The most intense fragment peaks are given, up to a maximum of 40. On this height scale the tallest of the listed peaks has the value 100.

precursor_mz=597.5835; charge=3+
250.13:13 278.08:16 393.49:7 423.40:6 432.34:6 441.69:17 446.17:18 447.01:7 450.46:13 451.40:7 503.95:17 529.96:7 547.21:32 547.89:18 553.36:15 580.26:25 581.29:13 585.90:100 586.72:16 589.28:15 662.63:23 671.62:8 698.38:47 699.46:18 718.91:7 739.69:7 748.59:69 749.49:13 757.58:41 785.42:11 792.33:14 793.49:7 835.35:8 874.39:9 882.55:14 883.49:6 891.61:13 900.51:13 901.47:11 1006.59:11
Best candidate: no confident match
Observed mass: 1789.729 Da

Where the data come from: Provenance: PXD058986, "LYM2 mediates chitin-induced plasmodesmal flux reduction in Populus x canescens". Sample species: Populus tremula x Populus alba. Sample details: strain: INRA 717-1B4; material: leaf; extract: chitin bead affinity pull-down, SDS-PAGE gel slice in-gel tryptic digest. Protease: trypsin. Tandem mass spectra were obtained on LTQ Orbitrap Velos. The fragment scans are low resolution (about ±0.5 m/z).